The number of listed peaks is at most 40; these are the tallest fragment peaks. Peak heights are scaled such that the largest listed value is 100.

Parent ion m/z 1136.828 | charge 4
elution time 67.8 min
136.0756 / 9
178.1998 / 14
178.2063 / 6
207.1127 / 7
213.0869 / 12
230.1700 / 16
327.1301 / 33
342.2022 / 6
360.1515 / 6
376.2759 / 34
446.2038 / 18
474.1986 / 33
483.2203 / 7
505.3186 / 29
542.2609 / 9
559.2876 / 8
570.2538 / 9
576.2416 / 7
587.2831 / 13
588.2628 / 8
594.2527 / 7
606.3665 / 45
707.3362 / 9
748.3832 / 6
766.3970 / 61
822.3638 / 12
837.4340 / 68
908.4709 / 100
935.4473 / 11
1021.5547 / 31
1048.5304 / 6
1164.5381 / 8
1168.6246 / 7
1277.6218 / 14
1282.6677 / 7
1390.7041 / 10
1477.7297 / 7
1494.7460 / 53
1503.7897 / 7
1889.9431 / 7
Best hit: AYSGSQIDILIDQGK(tmt)DDEFLSNGQLLPDNFIAAC(cam)TEK(tmt)
Conf.: good
Mods: a TMT 6/10/11-plex tag on K15, carbamidomethylation on C34 and a TMT 6/10/11-plex tag on K37
Share of listed intensity explained: 84%
Bond coverage: 15 of 36
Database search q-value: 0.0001
Taxon: Mus musculus
Measured neutral mass: 4543.283 Da
Residues the ladder does not order: A1-Q6, I11-L26, P27-D28
Explained peaks: 136.0756 -> imm(Y); 207.1127 -> a2; 213.0869 -> int PD; 230.1700 -> whole tag; 327.1301 -> int PDN; 342.2022 -> int IDI; 360.1515 -> int SGSQ; 376.2759 -> y1; 474.1986 -> int PDNF; 505.3186 -> y2; 576.2416 -> b6-H2O; 587.2831 -> int PDNFI; 594.2527 -> b6; 606.3665 -> y3; 707.3362 -> b7; 748.3832 -> y4-H2O; 766.3970 -> y4; 822.3638 -> b8; 837.4340 -> y5; 908.4709 -> y6; 935.4473 -> b9; 1021.5547 -> y7; 1048.5304 -> b10; 1168.6246 -> y8; 1282.6677 -> y9; 1477.7297 -> y11-NH3; 1494.7460 -> y11; 1889.9431 -> b33^2

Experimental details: organism=Mus musculus. Sample details: run type: fraction series; material: liver; genotype: Hlcs floxed; time: 24 h fasted; tmt mix: eGFP-injected control and iCre-injected Hlcs liver knockout; fraction: 2. The peptides come from proteins digested with trypsin. Spectra from Orbitrap Fusion Lumos, fragmentation method HCD.